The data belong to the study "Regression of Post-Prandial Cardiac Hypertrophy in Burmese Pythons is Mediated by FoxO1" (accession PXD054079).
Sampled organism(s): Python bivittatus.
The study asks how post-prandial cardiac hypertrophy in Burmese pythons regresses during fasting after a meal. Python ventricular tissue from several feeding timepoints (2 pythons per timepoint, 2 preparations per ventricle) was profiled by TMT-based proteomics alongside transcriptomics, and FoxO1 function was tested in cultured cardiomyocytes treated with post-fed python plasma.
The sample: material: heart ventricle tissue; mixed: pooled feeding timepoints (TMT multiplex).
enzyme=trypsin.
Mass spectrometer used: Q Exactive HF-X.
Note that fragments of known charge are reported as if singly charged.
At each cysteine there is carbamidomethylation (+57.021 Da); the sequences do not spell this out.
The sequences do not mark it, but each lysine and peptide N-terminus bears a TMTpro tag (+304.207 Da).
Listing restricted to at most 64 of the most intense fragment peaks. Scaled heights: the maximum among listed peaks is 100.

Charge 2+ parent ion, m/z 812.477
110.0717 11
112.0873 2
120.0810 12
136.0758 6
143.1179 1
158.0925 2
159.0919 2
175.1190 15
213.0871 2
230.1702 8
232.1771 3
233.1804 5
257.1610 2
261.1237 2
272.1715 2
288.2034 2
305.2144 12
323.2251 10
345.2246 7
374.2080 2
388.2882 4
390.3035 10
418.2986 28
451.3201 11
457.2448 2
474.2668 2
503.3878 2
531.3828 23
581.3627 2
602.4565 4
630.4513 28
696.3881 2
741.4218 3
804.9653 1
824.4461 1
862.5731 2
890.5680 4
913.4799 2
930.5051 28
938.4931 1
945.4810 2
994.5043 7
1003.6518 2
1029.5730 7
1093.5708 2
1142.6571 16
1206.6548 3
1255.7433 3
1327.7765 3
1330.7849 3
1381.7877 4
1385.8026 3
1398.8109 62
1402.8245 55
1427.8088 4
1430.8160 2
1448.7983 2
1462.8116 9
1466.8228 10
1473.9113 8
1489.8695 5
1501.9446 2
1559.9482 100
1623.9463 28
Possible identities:
1) LLVPYLM(ox)EAVR (very high, 99%)
Mods: oxidation on M7
Molecular formula: C69[13C]7H127N15[15N]2O19S
Calculated monoisotopic mass: 1622.9390 Da
Matched intensity: 40%
Bonds covered: 8 of 10
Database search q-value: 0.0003
Protein: Hydroxyacyl-coenzyme A dehydrogenase, mitochondrial (HADH, A0A9F2PLC0)
Position in protein: 217-227
Species: Python bivittatus
Neutral mass: 1622.939 Da
Order taken from the database: P4-Y5, A9-V10
Fragment ions: 112.09 -> R-NH3 immonium | 136.08 -> Y immonium | 158.09 -> y1-NH3 | 175.12 -> y1 | 257.16 -> y2-NH3 | 305.21 -> tag ion | 345.22 -> y3 | 374.21 -> PYL internal | 390.30 -> a1 | 418.30 -> b1 | 457.24 -> y4-NH3 | 474.27 -> y4 | 503.39 -> a2 | 531.38 -> b2 | 602.46 -> a3 | 630.45 -> b3 | 862.57 -> a5 | 890.57 -> b5 | 930.51 -> y8-CH4SO | 994.50 -> y8 | 1003.65 -> b6 | 1029.57 -> y9-CH4SO | 1093.57 -> y9 | 1142.66 -> y10-CH4SO | 1206.65 -> y10 | 1623.95 -> p